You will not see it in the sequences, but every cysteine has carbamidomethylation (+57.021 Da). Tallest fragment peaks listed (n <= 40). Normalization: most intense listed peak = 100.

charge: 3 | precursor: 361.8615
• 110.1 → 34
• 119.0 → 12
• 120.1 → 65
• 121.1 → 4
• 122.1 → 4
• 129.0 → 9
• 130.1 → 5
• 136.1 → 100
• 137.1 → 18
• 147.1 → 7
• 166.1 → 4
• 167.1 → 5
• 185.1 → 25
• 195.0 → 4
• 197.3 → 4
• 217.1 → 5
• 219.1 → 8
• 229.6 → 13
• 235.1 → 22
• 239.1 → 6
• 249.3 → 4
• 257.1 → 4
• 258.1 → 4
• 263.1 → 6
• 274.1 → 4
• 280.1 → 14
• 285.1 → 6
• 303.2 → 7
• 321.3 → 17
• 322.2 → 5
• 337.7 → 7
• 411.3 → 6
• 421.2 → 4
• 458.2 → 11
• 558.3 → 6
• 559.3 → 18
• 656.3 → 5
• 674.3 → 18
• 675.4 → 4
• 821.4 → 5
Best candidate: YVFDTHK(+8)R(+10)
Posterior probability: 0.99
Monoisotopic mass: 1082.5628 Da
Intensity explained: 74%
Taxon: Homo sapiens
Observed mass: 1082.563 Da
Peak annotations: 185.1 [y1] | 321.3 [y2] | 458.2 [y3] | 229.6 [y3++] | 559.3 [y4] | 280.1 [y4++] | 674.3 [y5] | 337.7 [y5++] | 821.4 [y6] | 411.3 [y6++] | 263.1 [b2] | 167.1 [y1-H2O] | 303.2 [y2-H2O] | 235.1 [a2] | 110.1 [imm H] | 120.1 [imm F] | 136.1 [imm Y] | 675.4 [y5 iso1]

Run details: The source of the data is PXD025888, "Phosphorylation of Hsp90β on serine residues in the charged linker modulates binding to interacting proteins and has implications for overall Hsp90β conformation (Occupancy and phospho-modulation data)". This sample is of Homo sapiens origin. The instrument in this experiment was Orbitrap Fusion. Low-resolution MS/MS; allow 0.5 m/z on fragment masses.